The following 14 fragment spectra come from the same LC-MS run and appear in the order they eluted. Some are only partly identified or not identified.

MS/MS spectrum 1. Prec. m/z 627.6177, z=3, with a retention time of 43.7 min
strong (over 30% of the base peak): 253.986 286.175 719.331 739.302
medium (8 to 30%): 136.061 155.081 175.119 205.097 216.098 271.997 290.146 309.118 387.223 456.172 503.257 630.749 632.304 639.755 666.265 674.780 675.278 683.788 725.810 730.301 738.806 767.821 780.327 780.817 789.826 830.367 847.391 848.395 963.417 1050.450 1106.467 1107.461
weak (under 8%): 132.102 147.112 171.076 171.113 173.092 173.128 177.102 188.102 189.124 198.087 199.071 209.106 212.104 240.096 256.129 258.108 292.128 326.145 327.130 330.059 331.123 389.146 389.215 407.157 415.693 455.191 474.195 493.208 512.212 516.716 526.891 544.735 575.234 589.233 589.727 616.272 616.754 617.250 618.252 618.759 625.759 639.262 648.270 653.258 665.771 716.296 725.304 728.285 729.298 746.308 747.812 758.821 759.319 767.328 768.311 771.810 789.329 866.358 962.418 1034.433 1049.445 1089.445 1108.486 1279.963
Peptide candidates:
1) QSQEASN(deam)HSSHTAQTPGI (confidence 85%)
Mods: deamidation on N7 | Monoisotopic mass: 1879.8296 Da | Protein match: Large ribosomal subunit protein bL17m (MRPL17, Q9NRX2) | Measured neutral mass: 1879.831 Da
Assigned peaks:
- 132.10: y1
- 171.11: y2-H2O
- 188.10: a2
- 189.12: y2
- 198.09: b2-H2O
- 199.07: b2-NH3
- 216.10: b2
- 256.13: internal-TPG
- 286.18: y3
- 326.15: b3-H2O
- 327.13: b3-NH3
- 387.22: y4
- 455.19: b4-H2O
- 456.17: b4-NH3
- 589.23: b11-NH3++
- 639.26: b12-H2O++
- 639.76: b12-NH3++
- 648.27: b12++
- 674.78: b13-H2O++
- 675.28: b13-NH3++
- 683.79: b13++
- 728.29: b7-H2O
- 738.81: b14-H2O++
- 739.30: b14-NH3++
- 747.81: b14++
- 789.33: b15-H2O++
- 789.83: b15-NH3++

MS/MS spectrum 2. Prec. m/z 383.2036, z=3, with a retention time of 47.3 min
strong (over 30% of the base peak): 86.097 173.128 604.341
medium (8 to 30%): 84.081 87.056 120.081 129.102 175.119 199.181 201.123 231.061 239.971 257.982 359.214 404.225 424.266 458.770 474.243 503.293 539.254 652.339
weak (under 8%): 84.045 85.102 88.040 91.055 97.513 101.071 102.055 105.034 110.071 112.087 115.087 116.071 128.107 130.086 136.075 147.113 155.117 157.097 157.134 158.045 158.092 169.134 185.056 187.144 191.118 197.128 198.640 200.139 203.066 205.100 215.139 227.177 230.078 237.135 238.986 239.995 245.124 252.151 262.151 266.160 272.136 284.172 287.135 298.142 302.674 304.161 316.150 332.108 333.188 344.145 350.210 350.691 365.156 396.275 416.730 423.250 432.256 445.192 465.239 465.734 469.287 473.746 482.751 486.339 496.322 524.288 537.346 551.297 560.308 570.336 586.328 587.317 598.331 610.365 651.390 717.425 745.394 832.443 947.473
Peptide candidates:
1) SLN(deam)DITAKER (confidence 99%)
Mods: deamidation on N3 | Monoisotopic mass: 1146.5881 Da | Protein match: ATP synthase peripheral stalk subunit OSCP, mitochondrial (ATP5PO, P48047) | Measured neutral mass: 1146.589 Da
Assigned peaks:
- 84.05: Imm-E-H2O
- 84.08: Imm-K-NH3
- 86.10: Imm-L/I
- 88.04: Imm-D
- 102.06: Imm-E
- 112.09: Imm-R-NH3
- 158.09: y1-NH3
- 173.13: a2
- 175.12: y1
- 187.14: internal-IT-CO
- 197.13: internal-IT-H2O
- 200.14: internal-AK
- 201.12: b2
- 203.07: internal-N(deam)D-CO
- 215.14: internal-IT
- 231.06: internal-N(deam)D
- 252.15: y4++
- 287.14: y2-NH3
- 298.14: b3-H2O
- 302.67: y5++
- 304.16: y2
- 316.15: b3
- 344.15: internal-LN(deam)D
- 350.21: y6-H2O++
- 359.21: y6++
- 416.73: y7++
- 432.26: y3
- 445.19: internal-N(deam)DIT
- 465.24: y8-H2O++
- 465.73: y8-NH3++
- 474.24: y8++
- 503.29: y4
- 586.33: y5-H2O
- 587.32: y5-NH3
- 604.34: y5
- 717.43: y6
- 947.47: y8

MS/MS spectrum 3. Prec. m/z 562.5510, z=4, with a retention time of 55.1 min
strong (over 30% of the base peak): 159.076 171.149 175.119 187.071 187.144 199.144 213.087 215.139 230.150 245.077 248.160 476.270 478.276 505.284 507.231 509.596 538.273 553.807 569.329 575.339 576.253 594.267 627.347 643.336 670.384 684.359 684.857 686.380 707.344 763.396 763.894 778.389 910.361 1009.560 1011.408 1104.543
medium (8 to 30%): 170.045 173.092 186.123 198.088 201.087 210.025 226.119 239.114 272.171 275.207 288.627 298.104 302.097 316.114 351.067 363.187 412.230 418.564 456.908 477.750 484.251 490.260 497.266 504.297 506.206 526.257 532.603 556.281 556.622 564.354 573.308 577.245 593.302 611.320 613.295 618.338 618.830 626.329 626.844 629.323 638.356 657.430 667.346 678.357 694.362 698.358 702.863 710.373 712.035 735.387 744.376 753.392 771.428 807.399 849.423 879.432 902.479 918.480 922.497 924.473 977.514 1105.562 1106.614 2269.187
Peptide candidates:
1) ITGKN(deam)QVTATKADGGTQVIDTK (confidence 80%)
2) ITGKNQ(deam)VTATKADGGTQVIDTK (confidence 15%)
Protein match: Dihydrolipoyl dehydrogenase, mitochondrial (DLD, P09622) | Measured neutral mass: 2246.175 Da
Assigned peaks for the first candidate:
- 173.09: y3-H2O++
- 187.14: a2
- 215.14: b2
- 230.15: y2-H2O
- 248.16: y2
- 363.19: y3
- 476.27: y4
- 497.27: b5-H2O
- 575.34: y5
- 643.34: b6
- 667.35: y13++
- 678.36: y20+++
- 684.86: b14-H2O++
- 686.38: y6-NH3
- 694.36: y14-NH3++
- 702.86: y14++
- 712.04: y21+++
- 744.38: y15-H2O++
- 753.39: y15++
- 763.89: b16-H2O++
- 918.48: y9
- 924.47: y18++
- 1104.54: y11

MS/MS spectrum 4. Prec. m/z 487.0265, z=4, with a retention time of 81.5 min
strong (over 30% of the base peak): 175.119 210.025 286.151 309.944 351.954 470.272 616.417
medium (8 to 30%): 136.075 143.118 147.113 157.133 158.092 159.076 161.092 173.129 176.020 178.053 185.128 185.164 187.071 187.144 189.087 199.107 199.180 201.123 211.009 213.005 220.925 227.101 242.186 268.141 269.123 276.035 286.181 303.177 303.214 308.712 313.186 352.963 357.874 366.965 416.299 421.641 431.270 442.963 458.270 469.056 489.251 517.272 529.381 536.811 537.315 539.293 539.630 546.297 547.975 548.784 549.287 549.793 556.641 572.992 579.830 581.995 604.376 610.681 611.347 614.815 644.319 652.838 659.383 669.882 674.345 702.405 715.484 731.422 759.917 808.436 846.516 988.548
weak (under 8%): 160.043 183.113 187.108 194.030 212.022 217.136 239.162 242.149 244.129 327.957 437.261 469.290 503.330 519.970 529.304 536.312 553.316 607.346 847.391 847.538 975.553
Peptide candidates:
1) SLKPDSVRSQLETSLKR picked at isotope +1 (confidence 99%)
Mods: none | Monoisotopic mass: 1943.0800 Da | Measured neutral mass: 1944.077 Da (M+1 peak)
Assigned peaks:
- 158.09: y1-NH3
- 173.13: a2
- 175.12: y1
- 183.11: b2-H2O
- 201.12: b2
- 303.21: y2
- 416.30: y3
- 503.33: y4
- 539.29: y14+++
- 539.63: y14+++ isotope
- 549.79: b10++
- 582.00: y15+++
- 604.38: y5
- 702.41: y12++
- 759.92: y13++
- 808.44: y14++
- 846.52: y7

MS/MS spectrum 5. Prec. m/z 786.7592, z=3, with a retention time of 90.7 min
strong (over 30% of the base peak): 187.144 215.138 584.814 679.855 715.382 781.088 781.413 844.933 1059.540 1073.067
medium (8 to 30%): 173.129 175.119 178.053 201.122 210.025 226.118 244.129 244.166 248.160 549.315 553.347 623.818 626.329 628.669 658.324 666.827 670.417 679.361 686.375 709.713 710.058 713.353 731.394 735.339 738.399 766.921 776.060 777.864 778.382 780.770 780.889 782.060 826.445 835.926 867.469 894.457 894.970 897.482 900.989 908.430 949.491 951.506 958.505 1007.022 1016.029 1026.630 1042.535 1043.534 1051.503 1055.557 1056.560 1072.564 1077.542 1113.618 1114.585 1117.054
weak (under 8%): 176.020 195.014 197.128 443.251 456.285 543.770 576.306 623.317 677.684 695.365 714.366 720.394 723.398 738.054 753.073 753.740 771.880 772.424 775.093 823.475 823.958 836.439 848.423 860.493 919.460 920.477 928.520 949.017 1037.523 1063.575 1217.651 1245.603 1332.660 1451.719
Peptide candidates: unassigned
Measured neutral mass: 2357.256 Da

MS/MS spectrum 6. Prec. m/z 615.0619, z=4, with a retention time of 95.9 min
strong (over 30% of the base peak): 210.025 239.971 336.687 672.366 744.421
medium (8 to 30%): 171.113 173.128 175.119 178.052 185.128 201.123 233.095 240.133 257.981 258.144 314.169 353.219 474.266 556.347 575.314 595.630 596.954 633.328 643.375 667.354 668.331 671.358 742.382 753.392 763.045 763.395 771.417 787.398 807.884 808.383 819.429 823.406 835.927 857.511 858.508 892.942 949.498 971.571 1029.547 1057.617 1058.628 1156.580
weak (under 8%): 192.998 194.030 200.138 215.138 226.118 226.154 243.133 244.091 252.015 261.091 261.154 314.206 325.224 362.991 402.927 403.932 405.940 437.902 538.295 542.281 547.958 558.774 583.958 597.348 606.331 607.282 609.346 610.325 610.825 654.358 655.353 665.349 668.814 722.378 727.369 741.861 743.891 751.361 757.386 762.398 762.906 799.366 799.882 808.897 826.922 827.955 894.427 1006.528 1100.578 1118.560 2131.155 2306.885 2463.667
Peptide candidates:
1) GLGDRPAPKDKWSNFDPTGLER picked at isotope +1 (confidence 30%)
2) GLGDRPAPKDKWSN(deam)FDPTGLER (confidence 10%)
Measured neutral mass: 2456.218 Da (M+1 peak)
Assigned peaks for the first candidate:
- 171.11: b2
- 175.12: y1
- 200.14: a3
- 336.69: y6++
- 474.27: y4
- 575.31: y5
- 595.63: b16+++
- 654.36: y6-H2O
- 655.35: internal-PKDKW
- 667.35: b7
- 672.37: y6
- 787.40: y7
- 826.92: b15-NH3++
- 892.94: b16++

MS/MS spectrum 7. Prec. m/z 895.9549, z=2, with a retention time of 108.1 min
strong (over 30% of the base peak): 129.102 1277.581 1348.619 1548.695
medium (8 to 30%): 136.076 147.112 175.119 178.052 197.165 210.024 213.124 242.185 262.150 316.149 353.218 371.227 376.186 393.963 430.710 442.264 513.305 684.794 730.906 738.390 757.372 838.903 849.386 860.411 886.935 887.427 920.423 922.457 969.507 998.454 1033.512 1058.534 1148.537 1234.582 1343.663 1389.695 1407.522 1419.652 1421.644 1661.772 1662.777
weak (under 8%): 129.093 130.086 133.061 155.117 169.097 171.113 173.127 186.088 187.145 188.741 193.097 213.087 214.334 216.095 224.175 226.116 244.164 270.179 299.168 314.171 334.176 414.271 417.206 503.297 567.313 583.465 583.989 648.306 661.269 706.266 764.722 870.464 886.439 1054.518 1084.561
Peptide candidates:
1) KLAEEKAMEIEEQNK picked at isotope +1 (confidence 35%)
Measured neutral mass: 1789.895 Da (M+1 peak)
Assigned peaks:
- 129.10: y1-H2O
- 130.09: y1-NH3
- 147.11: y1
- 224.18: b2-H2O
- 242.19: b2
- 442.26: b4
- 886.44: prec-H2O++
- 886.94: prec-NH3++
- 1348.62: y11
- 1548.70: y13
- 1661.77: y14
- 1662.78: y14 isotope

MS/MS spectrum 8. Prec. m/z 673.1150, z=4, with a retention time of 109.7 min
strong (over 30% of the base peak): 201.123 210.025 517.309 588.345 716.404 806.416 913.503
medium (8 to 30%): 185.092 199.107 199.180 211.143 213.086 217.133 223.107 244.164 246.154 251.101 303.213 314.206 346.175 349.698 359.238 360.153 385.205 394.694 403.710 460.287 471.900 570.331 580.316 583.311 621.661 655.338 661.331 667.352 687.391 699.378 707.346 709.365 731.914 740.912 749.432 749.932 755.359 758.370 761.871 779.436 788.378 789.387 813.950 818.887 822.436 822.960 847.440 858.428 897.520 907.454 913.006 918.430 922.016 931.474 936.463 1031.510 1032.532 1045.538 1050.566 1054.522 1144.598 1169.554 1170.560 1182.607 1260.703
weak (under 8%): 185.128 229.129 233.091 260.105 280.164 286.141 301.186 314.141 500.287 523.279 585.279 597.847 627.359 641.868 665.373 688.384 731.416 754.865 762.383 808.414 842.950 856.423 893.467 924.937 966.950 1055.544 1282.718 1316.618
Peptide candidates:
1) YSLPPHQKVPLPSLSPTMQAGTIAR (confidence 99%)
Mods: none | Monoisotopic mass: 2688.4421 Da | Measured neutral mass: 2688.431 Da
Assigned peaks:
- 223.11: a2
- 229.13: y2-NH3
- 233.09: b2-H2O
- 246.15: y2
- 251.10: b2
- 346.18: b3-H2O
- 349.70: y7-H2O++
- 359.24: y3
- 385.21: internal-PSLS
- 460.29: y4
- 500.29: y5-NH3
- 517.31: y5
- 523.28: y10++
- 570.33: y6-H2O
- 588.35: y6
- 687.39: internal-PPHQKV
- 699.38: y7-NH3
- 716.40: y7
- 779.44: b14++
- 813.95: b15-H2O++
- 822.96: b15++
- 847.44: y8
- 913.01: b17-H2O++
- 913.50: b17-NH3++
- 922.02: b17++
- 931.47: y9-NH3
- 1045.54: y10
- 1050.57: b9
- 1260.70: b11

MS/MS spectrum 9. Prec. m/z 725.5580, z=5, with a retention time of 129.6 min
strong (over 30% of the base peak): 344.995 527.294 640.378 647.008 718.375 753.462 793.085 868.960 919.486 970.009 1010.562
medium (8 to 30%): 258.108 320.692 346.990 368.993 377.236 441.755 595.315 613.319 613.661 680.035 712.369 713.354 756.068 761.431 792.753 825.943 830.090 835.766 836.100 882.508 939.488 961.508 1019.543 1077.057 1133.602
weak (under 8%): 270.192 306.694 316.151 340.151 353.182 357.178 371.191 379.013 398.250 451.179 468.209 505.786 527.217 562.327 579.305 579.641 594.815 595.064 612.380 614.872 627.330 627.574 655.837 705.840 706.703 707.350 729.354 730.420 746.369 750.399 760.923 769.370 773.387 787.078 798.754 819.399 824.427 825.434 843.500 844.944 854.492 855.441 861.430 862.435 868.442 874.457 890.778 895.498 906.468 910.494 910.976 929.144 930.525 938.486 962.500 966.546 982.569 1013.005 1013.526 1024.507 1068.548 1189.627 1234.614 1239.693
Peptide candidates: no confident match
Measured neutral mass: 3622.754 Da

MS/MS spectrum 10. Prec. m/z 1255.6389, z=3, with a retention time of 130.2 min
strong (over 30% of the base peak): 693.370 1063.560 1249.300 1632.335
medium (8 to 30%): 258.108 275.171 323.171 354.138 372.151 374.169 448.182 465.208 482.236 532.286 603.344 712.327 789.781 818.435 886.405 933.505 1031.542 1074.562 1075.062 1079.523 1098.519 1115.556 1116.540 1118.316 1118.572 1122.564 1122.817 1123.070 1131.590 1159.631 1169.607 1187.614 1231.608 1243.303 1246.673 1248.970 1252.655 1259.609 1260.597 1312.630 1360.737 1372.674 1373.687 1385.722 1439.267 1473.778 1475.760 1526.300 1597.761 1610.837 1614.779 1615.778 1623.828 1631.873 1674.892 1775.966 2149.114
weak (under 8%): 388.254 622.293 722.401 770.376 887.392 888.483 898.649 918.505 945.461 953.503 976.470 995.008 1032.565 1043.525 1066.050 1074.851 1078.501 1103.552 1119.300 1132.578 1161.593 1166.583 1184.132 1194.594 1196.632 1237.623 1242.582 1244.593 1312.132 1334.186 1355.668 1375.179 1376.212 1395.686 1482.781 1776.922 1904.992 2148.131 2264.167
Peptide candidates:
1) EQNKPDSSPLYIQNPFETSLN(deam)ISKNVSQSQLQK picked at isotope +2 (confidence 90%)
Mods: deamidation on N21 | Monoisotopic mass: 3761.8748 Da | Measured neutral mass: 3763.895 Da (M+2 peak)
Assigned peaks:
- 258.11: b2
- 275.17: y2
- 354.14: b3-H2O
- 372.15: b3
- 374.17: internal-PFE
- 388.25: y3
- 482.24: b4-H2O
- 603.34: y5
- 712.33: b6
- 818.44: y7
- 886.41: b8
- 888.48: y16++
- 1031.54: y9
- 1066.05: y19-H2O++
- 1075.06: y19++
- 1078.50: b10-H2O
- 1079.52: b19-H2O++
- 1123.07: y20-H2O++
- 1159.63: y10
- 1187.61: y21-NH3++
- 1242.58: b11-NH3
- 1246.67: y11
- 1248.97: prec-H2O+++
- 1249.30: prec-NH3+++
- 1252.66: y22++
- 1259.61: b11
- 1334.19: y23++
- 1355.67: b12-NH3
- 1372.67: b12
- 1373.69: b12 isotope
- 1439.27: y25++
- 1473.78: y26-H2O++
- 1482.78: y26++
- 1526.30: y27++
- 1597.76: b14-NH3
- 1614.78: b14
- 1615.78: b29-NH3++
- 1623.83: y29-NH3++
- 1632.34: y29++
- 1674.89: y15
- 1775.97: y16
- 1904.99: y17
- 2149.11: y19

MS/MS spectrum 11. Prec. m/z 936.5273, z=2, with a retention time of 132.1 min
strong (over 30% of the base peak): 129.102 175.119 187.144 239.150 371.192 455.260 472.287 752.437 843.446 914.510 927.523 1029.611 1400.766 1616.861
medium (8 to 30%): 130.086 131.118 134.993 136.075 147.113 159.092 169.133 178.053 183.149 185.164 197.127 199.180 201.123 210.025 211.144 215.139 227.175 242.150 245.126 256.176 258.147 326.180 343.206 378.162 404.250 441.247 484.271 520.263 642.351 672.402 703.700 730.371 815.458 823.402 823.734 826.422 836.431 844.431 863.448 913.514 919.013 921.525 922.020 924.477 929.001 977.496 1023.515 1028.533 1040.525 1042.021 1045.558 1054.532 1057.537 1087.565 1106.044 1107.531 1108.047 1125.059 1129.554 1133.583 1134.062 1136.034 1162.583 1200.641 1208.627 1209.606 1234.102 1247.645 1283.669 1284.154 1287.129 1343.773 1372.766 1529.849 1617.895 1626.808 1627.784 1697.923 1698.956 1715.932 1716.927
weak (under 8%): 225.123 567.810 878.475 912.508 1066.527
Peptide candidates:
1) VRSWSNIPFITVPLSR (confidence 99%)
Mods: none | Monoisotopic mass: 1871.0418 Da | Measured neutral mass: 1871.040 Da
Assigned peaks:
- 159.09: Imm-W
- 175.12: y1
- 239.15: b2-NH3
- 245.13: y2-NH3
- 256.18: b2
- 326.18: b3-NH3
- 343.21: b3
- 455.26: y4-NH3
- 472.29: y4
- 642.35: b11-H2O++
- 672.40: y6
- 730.37: b6
- 826.42: b7-NH3
- 843.45: b7
- 878.48: y15-NH3++
- 927.52: prec-H2O++
- 1029.61: y9
- 1087.57: b9
- 1200.64: b10
- 1283.67: b11-H2O
- 1343.77: y12
- 1372.77: a12
- 1400.77: b12
- 1529.85: y13
- 1616.86: y14
- 1697.92: b15

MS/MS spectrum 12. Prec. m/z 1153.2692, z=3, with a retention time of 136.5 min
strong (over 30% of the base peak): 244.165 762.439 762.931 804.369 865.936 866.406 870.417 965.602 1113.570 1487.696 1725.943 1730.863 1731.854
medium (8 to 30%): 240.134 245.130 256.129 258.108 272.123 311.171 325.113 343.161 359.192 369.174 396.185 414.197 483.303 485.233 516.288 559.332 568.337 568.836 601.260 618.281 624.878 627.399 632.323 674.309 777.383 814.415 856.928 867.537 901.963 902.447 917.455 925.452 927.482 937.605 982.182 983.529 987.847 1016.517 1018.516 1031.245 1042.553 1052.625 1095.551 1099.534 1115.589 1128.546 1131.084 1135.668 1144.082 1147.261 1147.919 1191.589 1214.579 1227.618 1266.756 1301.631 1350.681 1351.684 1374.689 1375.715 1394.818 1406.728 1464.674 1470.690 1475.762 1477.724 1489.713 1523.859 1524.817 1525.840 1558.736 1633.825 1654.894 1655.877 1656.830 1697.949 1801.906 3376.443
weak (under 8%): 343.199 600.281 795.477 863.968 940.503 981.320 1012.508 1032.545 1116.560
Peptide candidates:
1) MLLRLPAAVSTLQEMAPGTTFNPVIGDSSVDPK picked at isotope +2 (confidence 99%)
Mods: none | Monoisotopic mass: 3454.7840 Da | Protein match: 2-oxoadipate dehydrogenase complex component E1 (DHTKD1, Q96HY7) | Measured neutral mass: 3456.786 Da (M+2 peak)
Assigned peaks:
- 240.13: internal-PAA
- 244.17: y2
- 245.13: b2
- 256.13: internal-PGT
- 258.11: internal-QE
- 311.17: internal-NPV
- 343.20: internal-TLQ
- 359.19: y3
- 483.30: b9++
- 568.34: b11-H2O++
- 568.84: b11-NH3++
- 624.88: b12-H2O++
- 627.40: b5
- 632.32: y6
- 762.44: b14++
- 795.48: b7
- 804.37: y8
- 856.93: y17-H2O++
- 865.94: y17++
- 917.46: y9
- 937.61: a9
- 940.50: b18++
- 965.60: b9
- 1016.52: y10
- 1032.55: b20-H2O++
- 1052.63: b10
- 1095.55: y11-H2O
- 1113.57: y11
- 1135.67: b11-H2O
- 1227.62: y12
- 1266.76: b12
- 1374.69: y13
- 1394.82: b13
- 1475.76: y14
- 1523.86: b14
- 1633.83: y16
- 1654.89: b15
- 1697.95: a16
- 1725.94: b16
- 1730.86: y17
- 1731.85: y17 isotope
- 1801.91: y18

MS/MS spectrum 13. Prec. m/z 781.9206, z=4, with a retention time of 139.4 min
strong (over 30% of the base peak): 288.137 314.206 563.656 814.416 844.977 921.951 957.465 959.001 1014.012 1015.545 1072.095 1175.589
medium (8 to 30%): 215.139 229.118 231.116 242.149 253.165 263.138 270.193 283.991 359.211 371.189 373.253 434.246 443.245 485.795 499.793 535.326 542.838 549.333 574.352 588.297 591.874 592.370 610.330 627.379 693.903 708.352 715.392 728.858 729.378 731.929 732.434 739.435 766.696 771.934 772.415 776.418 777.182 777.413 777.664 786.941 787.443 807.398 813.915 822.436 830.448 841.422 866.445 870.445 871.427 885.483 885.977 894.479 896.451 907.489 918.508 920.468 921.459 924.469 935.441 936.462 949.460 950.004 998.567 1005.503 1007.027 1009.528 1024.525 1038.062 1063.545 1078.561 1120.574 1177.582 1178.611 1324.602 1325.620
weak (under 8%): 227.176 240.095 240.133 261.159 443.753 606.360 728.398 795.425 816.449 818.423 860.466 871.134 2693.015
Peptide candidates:
1) LRPQDKFLVLATDGLWETMHRQDVVR picked at isotope +1 (confidence 90%)
Mods: none | Monoisotopic mass: 3122.6448 Da | Measured neutral mass: 3123.653 Da (M+1 peak)
Assigned peaks:
- 253.17: b2-NH3
- 270.19: b2
- 373.25: y3
- 434.25: b7-H2O++
- 443.25: b7++
- 499.79: b8++
- 549.33: b9++
- 610.33: b5
- 728.86: y11++
- 777.41: prec-NH3++++
- 777.66: prec-NH3++++ isotope
- 813.92: y13++
- 814.42: y13++ isotope
- 871.43: y14++
- 885.48: b7
- 918.51: b16-H2O++
- 921.95: y15++
- 957.47: y16++
- 998.57: b8
- 1005.50: y17-NH3++
- 1014.01: y17++
- 1063.55: y18++

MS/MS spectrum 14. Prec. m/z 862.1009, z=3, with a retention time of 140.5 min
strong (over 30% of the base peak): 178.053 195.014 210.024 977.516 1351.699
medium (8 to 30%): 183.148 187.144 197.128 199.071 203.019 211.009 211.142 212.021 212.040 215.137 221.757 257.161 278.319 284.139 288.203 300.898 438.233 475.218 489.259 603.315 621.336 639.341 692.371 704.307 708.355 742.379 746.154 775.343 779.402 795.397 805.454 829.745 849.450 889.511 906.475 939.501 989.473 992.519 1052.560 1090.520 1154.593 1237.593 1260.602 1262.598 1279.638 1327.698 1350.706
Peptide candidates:
1) GATGHLLGAAGAVEAAFTTLACYYQK (confidence 90%)
Mods: none | Monoisotopic mass: 2583.2792 Da | Protein match: 3-oxoacyl-[acyl-carrier-protein] synthase, mitochondrial (OXSM, Q9NWU1) | Measured neutral mass: 2583.281 Da
Assigned peaks:
- 257.16: y2-H2O
- 438.23: y3
- 489.26: b12++
- 603.32: b14++
- 704.31: y5
- 775.34: y6
- 849.45: b10
- 906.48: b11
- 977.52: b12
- 989.47: y8
- 1090.52: y9
- 1237.59: y10

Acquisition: The study's record names Homo sapiens and Mus musculus. Protease for the digest: trypsin. Which instrument? Q Exactive.